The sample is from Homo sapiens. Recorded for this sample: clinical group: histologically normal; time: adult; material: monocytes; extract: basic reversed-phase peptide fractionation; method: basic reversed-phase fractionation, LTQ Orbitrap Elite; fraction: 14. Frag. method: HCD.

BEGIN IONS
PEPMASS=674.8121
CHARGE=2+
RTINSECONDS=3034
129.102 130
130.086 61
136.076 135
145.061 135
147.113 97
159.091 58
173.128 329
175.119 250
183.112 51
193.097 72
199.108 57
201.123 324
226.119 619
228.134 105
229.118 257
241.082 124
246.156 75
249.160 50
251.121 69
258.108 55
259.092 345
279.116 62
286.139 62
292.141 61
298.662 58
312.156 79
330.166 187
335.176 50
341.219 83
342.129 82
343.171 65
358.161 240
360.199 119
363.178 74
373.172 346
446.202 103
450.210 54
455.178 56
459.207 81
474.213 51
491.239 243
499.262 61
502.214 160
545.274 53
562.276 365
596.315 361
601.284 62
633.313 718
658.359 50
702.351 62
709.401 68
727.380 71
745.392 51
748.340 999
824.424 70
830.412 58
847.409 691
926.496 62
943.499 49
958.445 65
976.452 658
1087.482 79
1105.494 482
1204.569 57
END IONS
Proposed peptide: [Carbamyl]-TVEEVDAAMNAR (99%)
Modifications: carbamylation on the N-terminus
Monoisotopic mass: 1347.6089 Da
Error: +0.6 ppm
Bonds covered: 11 of 11
Measured neutral mass: 1347.610 Da
Residues whose order the peaks leave open: none
Annotation: y1 = 175.119, y2 = 246.156, y3 = 360.199, y4 = 491.239, y5 = 562.276, y6 = 633.313, y7 = 748.340, y8 = 847.409, y9 = 976.452, y10 = 1105.494, y11 = 1204.569, b1 = 145.061, b3 = 373.172, b4 = 502.214, b5 = 601.284, y3-NH3 = 343.171, y4-NH3 = 474.213, y9-H2O = 958.445, y10-H2O = 1087.482, b2-H2O = 226.119, int(VE-CO) = 201.123, int(VE) = 229.118, int(EE-H2O) = 241.082, int(DAA) = 258.108, int(EE) = 259.092, int(VDA) = 286.139, int(VEE) = 358.161